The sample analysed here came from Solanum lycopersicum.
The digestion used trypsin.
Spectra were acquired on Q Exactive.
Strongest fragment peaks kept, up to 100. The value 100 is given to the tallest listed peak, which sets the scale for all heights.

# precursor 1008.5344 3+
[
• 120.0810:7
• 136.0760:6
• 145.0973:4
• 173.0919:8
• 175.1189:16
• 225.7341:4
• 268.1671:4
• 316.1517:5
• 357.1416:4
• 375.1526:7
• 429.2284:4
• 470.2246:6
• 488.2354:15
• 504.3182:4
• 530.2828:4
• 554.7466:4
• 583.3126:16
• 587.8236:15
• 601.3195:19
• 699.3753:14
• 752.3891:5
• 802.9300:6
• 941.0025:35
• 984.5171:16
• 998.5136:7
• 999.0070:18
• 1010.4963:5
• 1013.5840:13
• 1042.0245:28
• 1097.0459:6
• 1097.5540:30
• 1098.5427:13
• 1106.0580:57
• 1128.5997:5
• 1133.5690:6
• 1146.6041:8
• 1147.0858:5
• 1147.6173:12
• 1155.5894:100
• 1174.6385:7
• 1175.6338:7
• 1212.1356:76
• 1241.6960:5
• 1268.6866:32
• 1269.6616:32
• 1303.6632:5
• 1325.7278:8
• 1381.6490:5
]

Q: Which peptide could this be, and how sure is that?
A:
1. ATSDLLLVQSDLYTLTDEGYVIRNPAR, probability 0.90

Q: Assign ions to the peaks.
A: y1 (175.12) | y10 (1174.64) | y10^2+ (587.82) | y13^2+ (752.39) | y14^2+ (802.93) | y16^2+ (941.00) | y17^2+ (998.51) | y18^2+ (1042.02) | y19^2+ (1106.06) | y20^2+ (1155.59) | y21^2+ (1212.14) | y22^2+ (1268.69) | b2 (173.09) | b4 (375.15) | b5 (488.24) | b6 (601.32) | y19-18^2+ (1097.05) | y19-17^2+ (1097.55) | y20-18^2+ (1146.60) | y20-17^2+ (1147.09) | b4-18 (357.14) | b5-18 (470.22) | b6-18 (583.31) | a2 (145.10) | internal SDL (316.15) | imm(Y) (136.08) | y10 iso1 (1175.63)